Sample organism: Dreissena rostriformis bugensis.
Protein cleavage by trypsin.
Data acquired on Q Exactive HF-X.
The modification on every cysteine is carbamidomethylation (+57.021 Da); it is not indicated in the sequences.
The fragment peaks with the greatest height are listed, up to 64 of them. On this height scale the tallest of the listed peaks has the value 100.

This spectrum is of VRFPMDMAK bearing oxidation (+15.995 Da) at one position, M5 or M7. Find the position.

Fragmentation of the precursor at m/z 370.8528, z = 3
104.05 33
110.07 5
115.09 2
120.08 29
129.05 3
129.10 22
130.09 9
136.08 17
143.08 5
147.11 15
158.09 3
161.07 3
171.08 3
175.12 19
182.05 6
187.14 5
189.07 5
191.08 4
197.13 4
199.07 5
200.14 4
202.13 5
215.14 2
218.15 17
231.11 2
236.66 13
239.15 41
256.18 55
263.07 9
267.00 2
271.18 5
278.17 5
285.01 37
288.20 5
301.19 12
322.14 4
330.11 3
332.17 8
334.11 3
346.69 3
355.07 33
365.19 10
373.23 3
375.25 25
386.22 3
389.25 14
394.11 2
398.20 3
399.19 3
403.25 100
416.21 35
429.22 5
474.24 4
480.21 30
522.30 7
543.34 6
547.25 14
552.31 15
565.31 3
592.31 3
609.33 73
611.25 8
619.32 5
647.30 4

The signal assigned to y3 at 365.19 and y4 at 480.21 is compatible with M7 and not with M5. The modified residue is M7: VRFPMDM[+15.9949]AK.

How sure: very high
Peak identities: 104.05 -> imm. M; 120.08 -> b2-NH3 2+; 129.10 -> y1-H2O; 130.09 -> y1-NH3; 147.11 -> y1; 200.14 -> y2-H2O; 202.13 -> b3 2+; 218.15 -> y2; 239.15 -> b2-NH3; 256.18 -> b2; 263.07 -> DM[+15.9949] internal; 301.19 -> y3-CH4SO; 334.11 -> DM[+15.9949]A internal; 365.19 -> y3; 375.25 -> a3; 386.22 -> b3-NH3; 394.11 -> MDM[+15.9949] internal; 403.25 -> b3; 416.21 -> y4-CH4SO; 480.21 -> y4; 547.25 -> y5-CH4SO; 611.25 -> y5